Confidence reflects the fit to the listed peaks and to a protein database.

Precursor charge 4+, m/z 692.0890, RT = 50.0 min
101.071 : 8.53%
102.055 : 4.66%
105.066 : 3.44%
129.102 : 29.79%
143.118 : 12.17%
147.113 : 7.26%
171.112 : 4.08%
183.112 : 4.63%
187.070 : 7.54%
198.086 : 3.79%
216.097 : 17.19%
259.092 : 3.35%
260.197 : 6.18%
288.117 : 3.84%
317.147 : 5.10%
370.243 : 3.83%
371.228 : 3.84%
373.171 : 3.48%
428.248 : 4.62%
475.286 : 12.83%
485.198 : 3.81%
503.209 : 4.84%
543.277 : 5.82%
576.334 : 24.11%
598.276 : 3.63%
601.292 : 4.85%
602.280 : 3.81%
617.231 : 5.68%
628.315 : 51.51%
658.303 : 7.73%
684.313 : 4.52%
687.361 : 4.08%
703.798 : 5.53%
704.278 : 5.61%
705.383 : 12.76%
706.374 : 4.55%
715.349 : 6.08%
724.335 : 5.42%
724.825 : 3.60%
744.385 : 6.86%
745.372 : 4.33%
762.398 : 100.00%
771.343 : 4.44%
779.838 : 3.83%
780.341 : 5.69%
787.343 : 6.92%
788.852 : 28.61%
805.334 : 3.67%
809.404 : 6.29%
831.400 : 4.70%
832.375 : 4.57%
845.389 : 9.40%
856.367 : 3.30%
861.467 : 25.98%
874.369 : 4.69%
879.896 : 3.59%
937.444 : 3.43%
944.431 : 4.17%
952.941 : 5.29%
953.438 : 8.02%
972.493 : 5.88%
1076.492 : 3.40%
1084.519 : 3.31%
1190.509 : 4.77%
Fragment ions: 101.071 [Q immonium] | 102.055 [E immonium] | 129.102 [y1-H2O] | 143.118 [a2] | 147.113 [y1] | 171.112 [b2] | 187.070 [internal GE] | 198.086 [internal TN-H2O] | 216.097 [internal TN] | 259.092 [internal EE] | 260.197 [y2] | 288.117 [internal GET] | 317.147 [internal TTN] | 370.243 [y3-H2O] | 371.228 [y3-NH3] | 373.171 [internal KED] | 428.248 [b4] | 475.286 [y4] | 543.277 [b5] | 576.334 [y5] | 658.303 [b6] | 687.361 [y6-H2O] | 705.383 [y6] | 715.349 [y13-H2O 2+] | 724.335 [b13 2+] | 744.385 [y7-H2O] | 745.372 [y7-NH3] | 762.398 [y7] | 779.838 [b14-H2O 2+] | 780.341 [b14-NH3 2+] | 787.343 [b7] | 788.852 [b14 2+] | 845.389 [b15 2+] | 856.367 [b8-H2O] | 861.467 [y8] | 874.369 [b8] | 879.896 [b16-H2O 2+] | 944.431 [b17-NH3 2+] | 952.941 [b17 2+] | 953.438 [b17 2+ isotope] | 972.493 [y9-NH3] | 1076.492 [b10] | 1190.509 [b11]
Candidate peptides:
- AVKEDDESTTNKEEISQVGETSQIK [high, 99%]
PTMs: none; Mass error: +0.7 ppm; Share of listed intensity explained: 76%; Cleavages seen: 18 of 24; From protein: Sec-independent protein translocase protein TatA (tatA, A0AAI8MPI1); Residues: 42-66; Taxon: Helicobacter cinaedi; Neutral mass: 2764.327 Da; Stretches of unproven order: A1-V2, K3-E4, K12-E13, S16-Q17, S22-Q23

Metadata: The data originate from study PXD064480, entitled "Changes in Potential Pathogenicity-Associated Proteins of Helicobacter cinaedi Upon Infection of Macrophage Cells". Sample from Helicobacter cinaedi CCUG 18818 = ATCC BAA-847. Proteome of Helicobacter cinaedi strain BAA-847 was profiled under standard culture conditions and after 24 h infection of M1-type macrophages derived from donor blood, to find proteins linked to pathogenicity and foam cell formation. The sample: strain: ATCC BAA-847. Digested with trypsin. The mass spectrometer was Q Exactive HF.